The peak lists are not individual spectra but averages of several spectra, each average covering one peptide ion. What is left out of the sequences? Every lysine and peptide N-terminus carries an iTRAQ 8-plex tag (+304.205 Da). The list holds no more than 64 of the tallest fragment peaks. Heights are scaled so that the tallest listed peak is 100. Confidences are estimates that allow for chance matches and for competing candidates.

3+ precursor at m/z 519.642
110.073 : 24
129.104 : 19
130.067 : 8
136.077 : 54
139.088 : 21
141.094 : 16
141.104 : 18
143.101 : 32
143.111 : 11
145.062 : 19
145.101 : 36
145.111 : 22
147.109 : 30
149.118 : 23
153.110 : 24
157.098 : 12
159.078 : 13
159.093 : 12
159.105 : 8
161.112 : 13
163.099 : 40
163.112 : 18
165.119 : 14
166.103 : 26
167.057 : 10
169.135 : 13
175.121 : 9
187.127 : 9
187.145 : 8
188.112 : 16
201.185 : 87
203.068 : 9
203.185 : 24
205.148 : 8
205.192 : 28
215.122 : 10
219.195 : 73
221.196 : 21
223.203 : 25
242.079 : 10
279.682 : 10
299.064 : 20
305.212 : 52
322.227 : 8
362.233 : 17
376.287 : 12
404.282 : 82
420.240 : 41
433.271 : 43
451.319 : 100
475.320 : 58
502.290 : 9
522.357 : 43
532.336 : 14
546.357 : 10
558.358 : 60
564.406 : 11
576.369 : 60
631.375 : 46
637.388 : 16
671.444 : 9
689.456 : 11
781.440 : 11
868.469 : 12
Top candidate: VATISGSDAK
Certainty: 99%
PTMs: only the fixed ones | Elemental formula: C53[13C]14H117N17[15N]2O22 | Theoretical neutral mass: 1555.9031 Da | Organism: Escherichia coli | Residues whose order the peaks leave open: G6-S7
Annotated peaks: tag ion (305.212), a1 (376.287), b1 (404.282), y1 (451.319), b2 (475.320), y2 (522.357), b3-H2O (558.358), b3 (576.369), y3 (637.388), b4-H2O (671.444), b4 (689.456), y5 (781.440), y6 (868.469)

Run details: Source organism: Escherichia coli. Acquired with HCD fragmentation.